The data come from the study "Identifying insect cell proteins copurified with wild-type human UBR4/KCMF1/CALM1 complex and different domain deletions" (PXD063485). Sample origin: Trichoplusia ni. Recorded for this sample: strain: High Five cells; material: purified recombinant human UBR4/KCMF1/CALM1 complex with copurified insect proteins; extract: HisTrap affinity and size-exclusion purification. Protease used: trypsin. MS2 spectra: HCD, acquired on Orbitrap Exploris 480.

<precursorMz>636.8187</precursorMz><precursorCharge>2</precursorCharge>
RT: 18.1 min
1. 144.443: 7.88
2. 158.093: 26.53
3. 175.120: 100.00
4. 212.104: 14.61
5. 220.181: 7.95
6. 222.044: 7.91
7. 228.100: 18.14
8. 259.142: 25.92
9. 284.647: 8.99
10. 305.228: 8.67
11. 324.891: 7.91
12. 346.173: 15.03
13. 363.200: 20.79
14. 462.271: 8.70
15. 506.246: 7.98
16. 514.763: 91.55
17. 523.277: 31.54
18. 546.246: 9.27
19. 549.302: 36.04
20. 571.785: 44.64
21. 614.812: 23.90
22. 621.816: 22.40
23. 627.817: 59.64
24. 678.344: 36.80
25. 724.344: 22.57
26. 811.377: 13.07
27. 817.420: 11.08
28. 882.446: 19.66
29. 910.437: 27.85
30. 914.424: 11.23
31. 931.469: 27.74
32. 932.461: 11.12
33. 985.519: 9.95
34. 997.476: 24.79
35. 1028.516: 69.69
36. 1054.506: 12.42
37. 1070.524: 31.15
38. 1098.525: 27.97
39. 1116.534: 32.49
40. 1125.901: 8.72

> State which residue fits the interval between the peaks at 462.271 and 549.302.
gap=87.031; residue=serine (S); residue mass=87.032

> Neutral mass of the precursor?
1271.623 Da, calculated as (m/z − 1.00728) × 2.

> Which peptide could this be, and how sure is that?
[Acetyl]-ANPNRESVSTR
Assignment confidence: very strong, 99%

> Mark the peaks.
158.093 (y1-NH3) | 175.120 (y1) | 212.104 (internal NP) | 228.100 (b2) | 259.142 (y2-NH3) | 346.173 (y3-NH3) | 363.200 (y3) | 462.271 (y4) | 514.763 (y9-NH3²⁺) | 523.277 (y9²⁺) | 549.302 (y5) | 571.785 (y10-NH3²⁺) | 627.817 (precursor-H2O²⁺) | 678.344 (y6) | 724.344 (b6) | 811.377 (b7) | 817.420 (y7-NH3) | 882.446 (a8) | 910.437 (b8) | 931.469 (y8-NH3) | 997.476 (b9) | 1028.516 (y9-NH3) | 1070.524 (a10) | 1098.525 (b10)